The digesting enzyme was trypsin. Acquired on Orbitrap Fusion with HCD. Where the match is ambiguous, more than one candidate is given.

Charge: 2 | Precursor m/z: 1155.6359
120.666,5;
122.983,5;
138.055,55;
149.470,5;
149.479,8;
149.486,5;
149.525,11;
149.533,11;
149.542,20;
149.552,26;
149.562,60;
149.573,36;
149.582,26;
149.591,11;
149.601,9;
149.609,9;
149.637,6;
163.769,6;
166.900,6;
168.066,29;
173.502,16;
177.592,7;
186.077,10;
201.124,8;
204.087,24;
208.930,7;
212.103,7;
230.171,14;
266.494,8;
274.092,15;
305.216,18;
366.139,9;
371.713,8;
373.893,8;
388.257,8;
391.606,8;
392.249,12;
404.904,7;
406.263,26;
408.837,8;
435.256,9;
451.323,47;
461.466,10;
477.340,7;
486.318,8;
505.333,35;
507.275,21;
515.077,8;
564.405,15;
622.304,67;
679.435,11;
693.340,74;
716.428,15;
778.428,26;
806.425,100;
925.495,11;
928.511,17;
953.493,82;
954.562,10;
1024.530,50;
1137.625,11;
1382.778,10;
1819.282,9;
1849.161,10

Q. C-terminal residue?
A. K (lysine).

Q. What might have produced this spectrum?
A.
#1 [+304.2071]-TVPNPDPVTMFQDIK[+304.2071] 99%

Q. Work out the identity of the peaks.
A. 451.32 [y1], 505.33 [b2], 406.26 [b1], 305.22 [tag ion], 928.51 [b6], 716.43 [b4], 564.41 [y2], 679.44 [y3], 1382.78 [y9], 954.56 [y5], 477.34 [a2]

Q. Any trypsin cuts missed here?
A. Count: 0.

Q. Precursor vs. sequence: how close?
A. Calculated m/z: 1155.6366; error: -0.6 ppm.

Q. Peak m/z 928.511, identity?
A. m/z 928.511, ion b6, the first 6 residues (TVPNPD), charge 1+.